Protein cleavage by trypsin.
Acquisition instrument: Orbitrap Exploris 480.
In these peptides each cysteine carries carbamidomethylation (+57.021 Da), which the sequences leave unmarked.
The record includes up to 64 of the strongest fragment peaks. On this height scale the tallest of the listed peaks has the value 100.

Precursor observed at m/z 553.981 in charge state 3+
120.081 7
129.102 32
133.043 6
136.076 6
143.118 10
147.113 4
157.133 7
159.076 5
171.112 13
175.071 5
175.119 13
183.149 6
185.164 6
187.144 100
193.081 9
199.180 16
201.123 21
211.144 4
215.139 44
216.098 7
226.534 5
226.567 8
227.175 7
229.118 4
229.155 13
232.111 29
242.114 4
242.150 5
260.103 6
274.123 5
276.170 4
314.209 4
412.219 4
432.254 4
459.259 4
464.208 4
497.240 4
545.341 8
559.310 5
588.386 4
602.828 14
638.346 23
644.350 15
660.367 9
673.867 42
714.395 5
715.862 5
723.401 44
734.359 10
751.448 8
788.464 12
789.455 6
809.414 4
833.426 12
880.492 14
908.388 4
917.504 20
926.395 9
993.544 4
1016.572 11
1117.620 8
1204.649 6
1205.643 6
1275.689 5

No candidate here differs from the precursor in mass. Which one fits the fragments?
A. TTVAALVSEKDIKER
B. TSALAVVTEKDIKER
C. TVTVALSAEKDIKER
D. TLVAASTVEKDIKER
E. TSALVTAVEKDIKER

D (TLVAASTVEKDIKER). How many b and y ions does each candidate match? 7 for A, 9 for B, 8 for C, 18 for D and 9 for E.

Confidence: 0.99
Interpreted peaks: y1 at 175.119, y3 at 432.254, y4 at 545.341, y5 at 660.367, y6 at 788.464, y7 at 917.504, y7++ at 459.259, y8 at 1016.572, y9 at 1117.620, y9++ at 559.310, y10 at 1204.649, y10++ at 602.828, y11 at 1275.689, y11++ at 638.346, y12++ at 673.867, y13++ at 723.401, b2 at 215.139, b3 at 314.209, y13-H2O++ at 714.395, a2 at 187.144, int VA-CO at 143.118, int AS at 159.076, int VA at 171.112, int TV at 201.123, int VE at 229.118, int VAA at 242.150, y10 isotope at 1205.643